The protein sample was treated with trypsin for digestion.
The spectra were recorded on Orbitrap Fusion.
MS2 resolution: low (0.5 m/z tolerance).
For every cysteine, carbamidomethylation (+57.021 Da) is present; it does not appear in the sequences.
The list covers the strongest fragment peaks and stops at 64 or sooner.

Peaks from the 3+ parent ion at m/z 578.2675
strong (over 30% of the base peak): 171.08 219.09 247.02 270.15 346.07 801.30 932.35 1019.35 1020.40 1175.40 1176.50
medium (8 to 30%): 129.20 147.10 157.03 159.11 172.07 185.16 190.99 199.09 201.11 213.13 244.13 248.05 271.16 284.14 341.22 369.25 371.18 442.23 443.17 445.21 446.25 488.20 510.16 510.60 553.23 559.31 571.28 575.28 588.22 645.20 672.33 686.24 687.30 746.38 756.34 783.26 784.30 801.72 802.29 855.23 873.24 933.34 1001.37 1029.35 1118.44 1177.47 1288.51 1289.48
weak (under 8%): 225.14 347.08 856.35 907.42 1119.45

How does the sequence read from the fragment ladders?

Precursor (3+) at m/z 578.2675: neutral mass 1731.781 Da.

y series | from C-terminus | start H2O + H+ (19.018):
y1 147.10: +128.08 = K/Q
y2 284.14: +137.04 = H
y3 371.18: +87.04 = S
y4 442.23: +71.05 = A
y5 571.28: +129.05 = E
y6 686.24: +114.96 = D
y7 801.30: +115.06 = D
y8 932.35: +131.05 = M
y9 1019.35: +87.00 = S
y10 1118.44: +99.09 = V
y11 1175.40: +56.96 = G
y12 1288.51: +113.11 = L/I
MH+ - last y ion: 444.28 = an open gap

Series: b; read from: N-terminus; start: a proton (1.007):
b2 247.02: +246.01 = a gap, perhaps D + M, or F + V, or M(+15.99) + V
b3 346.07: +99.05 = V
b4 445.21: +99.14 = V

These singly charged ions give only part of the sequence: <246.01>VVLGVSMDDEASH(K/Q). Read L as L or I.

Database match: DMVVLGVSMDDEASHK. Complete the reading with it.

Gap 246.01 -> DM (246.067)
The whole peptide comes to 1731.781 Da, against 1731.781 measured.

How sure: near certain
Ions assigned: {"147.10": "y1", "219.09": "a2", "247.02": "b2", "284.14": "y2", "346.07": "b3", "371.18": "y3", "442.23": "y4", "445.21": "b4", "510.16": "y9^2", "553.23": "y5-H2O", "571.28": "y5", "588.22": "y11^2", "645.20": "y12^2", "686.24": "y6", "687.30": "y6 isotope", "801.30": "y7", "932.35": "y8", "933.34": "y8 isotope", "1001.37": "y9-H2O", "1019.35": "y9", "1020.40": "y9 isotope", "1118.44": "y10", "1175.40": "y11", "1176.50": "y11 isotope", "1288.51": "y12", "1289.48": "y12 isotope"}